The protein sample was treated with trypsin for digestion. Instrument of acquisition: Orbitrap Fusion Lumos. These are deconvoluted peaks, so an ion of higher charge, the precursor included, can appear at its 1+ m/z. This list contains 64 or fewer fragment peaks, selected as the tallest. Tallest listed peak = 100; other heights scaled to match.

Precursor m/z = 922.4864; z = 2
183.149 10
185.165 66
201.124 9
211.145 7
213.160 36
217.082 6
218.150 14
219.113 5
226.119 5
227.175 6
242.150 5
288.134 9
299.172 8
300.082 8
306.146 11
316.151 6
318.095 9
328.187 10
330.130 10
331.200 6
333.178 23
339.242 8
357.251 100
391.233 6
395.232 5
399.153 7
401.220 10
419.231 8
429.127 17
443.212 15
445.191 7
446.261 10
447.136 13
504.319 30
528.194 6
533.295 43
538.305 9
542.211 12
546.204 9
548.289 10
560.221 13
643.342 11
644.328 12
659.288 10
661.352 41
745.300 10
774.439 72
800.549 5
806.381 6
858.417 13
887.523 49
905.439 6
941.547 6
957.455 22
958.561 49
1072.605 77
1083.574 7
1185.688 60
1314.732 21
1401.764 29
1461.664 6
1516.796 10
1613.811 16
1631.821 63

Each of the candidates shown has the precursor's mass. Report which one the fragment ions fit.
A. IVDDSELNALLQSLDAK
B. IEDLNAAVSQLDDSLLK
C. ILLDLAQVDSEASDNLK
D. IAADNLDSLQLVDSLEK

Answer: A

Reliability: secure
Annotated peaks: 185.165 = a2; 201.124 = y2-NH3; 213.160 = b2; 217.082 = int(SE); 218.150 = y2; 227.175 = int(LL); 242.150 = int(LQ); 299.172 = int(LNA); 300.082 = int(DDS-H2O); 316.151 = y3-NH3; 318.095 = int(DDS); 328.187 = b3; 330.130 = int(VDD); 333.178 = y3; 443.212 = b4; 446.261 = y4; 447.136 = int(DDSE); 533.295 = y5; 643.342 = y6-H2O; 644.328 = y6-NH3; 659.288 = b6; 661.352 = y6; 774.439 = y7; 887.523 = y8; 957.455 = b9; 958.561 = y9; 1072.605 = y10; 1185.688 = y11; 1314.732 = y12; 1401.764 = y13; 1516.796 = y14; 1613.811 = y15-H2O; 1631.821 = y15